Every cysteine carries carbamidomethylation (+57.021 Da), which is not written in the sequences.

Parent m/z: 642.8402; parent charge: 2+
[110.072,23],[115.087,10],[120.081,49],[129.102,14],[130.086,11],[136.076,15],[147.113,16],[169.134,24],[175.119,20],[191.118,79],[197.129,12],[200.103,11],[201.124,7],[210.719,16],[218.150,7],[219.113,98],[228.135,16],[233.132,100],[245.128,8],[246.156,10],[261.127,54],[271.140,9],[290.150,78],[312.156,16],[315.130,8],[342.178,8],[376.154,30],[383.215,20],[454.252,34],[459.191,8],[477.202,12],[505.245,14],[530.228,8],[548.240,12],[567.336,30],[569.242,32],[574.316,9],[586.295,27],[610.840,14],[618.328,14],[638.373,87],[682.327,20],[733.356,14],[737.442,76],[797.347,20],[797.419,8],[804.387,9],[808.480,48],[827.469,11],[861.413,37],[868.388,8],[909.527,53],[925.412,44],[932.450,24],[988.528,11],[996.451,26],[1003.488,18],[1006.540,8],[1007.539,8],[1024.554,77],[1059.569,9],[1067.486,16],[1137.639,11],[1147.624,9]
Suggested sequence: M[+15.9949]LDTAVALAHAR
Confidence: very high, 99%
Modifications: oxidation on M1 | Intensity explained: 47% | Cleavages seen: 11 of 11 | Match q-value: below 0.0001 | Precursor neutral mass: 1283.666 Da
Matched peaks: 110.072 immonium H; 175.119 y1+; 197.129 b2-CH4SO+; 233.132 a2+; 246.156 y2+; 261.127 b2+; 312.156 b3-CH4SO+; 376.154 b3+; 383.215 y3+; 454.252 y4+; 459.191 b4-H2O+; 477.202 b4+; 530.228 b5-H2O+; 548.240 b5+; 567.336 y5+; 610.840 p-CH4SO++; 638.373 y6+; 737.442 y7+; 808.480 y8+; 909.527 y9+; 1006.540 y10-H2O+; 1007.539 y10-H2O+ M+1; 1024.554 y10+; 1137.639 y11+
Probably co-isolated: AFAAGADIGM[+15.9949]M[+15.9949]AK, 2+, precursor 643.30. Ions: 147.113 y1+; 218.150 y2+; 219.113 b2+; 290.150 b3+; 569.242 y5+; 682.327 y6+; 868.388 y8+; 925.412 y9+; 996.451 y10+; 1067.486 y11+

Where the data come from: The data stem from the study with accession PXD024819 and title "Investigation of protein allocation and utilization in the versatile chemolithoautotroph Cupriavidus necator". The sample is from Cupriavidus necator H16. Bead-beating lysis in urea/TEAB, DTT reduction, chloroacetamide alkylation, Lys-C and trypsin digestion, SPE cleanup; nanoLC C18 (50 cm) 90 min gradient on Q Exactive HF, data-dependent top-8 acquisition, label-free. Experimental condition: strain: H16 (DSM 428); genome: GCA_000009285.2; material: whole cells; setting: chemostat steady state; medium: minimal medium, ammonium limitation (fructose carbon source); dilution rate: 0.25 per hour. Proteins were digested with trypsin. The mass spectrometer used was Q Exactive HF, with HCD as the fragmentation method.